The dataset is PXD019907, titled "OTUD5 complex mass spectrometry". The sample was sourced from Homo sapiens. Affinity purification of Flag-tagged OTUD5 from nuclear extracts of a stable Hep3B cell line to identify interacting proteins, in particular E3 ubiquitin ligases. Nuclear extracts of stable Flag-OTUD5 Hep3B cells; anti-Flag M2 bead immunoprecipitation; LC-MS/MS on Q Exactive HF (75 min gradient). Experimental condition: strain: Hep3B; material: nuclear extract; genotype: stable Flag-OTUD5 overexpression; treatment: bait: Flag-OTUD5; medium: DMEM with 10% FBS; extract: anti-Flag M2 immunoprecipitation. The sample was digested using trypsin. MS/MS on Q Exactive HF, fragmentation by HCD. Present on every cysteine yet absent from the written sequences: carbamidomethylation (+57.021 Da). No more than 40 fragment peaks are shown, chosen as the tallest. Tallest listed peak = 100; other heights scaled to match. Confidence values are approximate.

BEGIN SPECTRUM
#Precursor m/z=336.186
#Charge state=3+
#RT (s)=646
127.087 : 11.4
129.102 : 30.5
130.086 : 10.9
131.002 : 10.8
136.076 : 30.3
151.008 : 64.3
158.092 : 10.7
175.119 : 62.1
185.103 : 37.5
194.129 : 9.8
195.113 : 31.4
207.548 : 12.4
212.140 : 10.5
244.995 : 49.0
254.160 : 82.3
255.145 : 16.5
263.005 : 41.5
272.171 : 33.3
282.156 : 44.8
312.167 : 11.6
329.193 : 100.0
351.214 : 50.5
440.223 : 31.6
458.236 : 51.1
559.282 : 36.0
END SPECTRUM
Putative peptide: PRPPTEGPR
Conf.: 99%
Modifications: none | Calculated mass: 1005.5356 Da | Backbone bonds with an ion: 7 of 8 | Organism: Homo sapiens | Order not shown by the fragments: P1-R2
Marked peaks:
y1-NH3: 158.092
y1: 175.119
internal PP: 195.113
b2: 254.160
y2-NH3: 255.145
y2: 272.171
y3-NH3: 312.167
y3: 329.193
b3: 351.214
y4-H2O: 440.223
y4: 458.236
y5: 559.282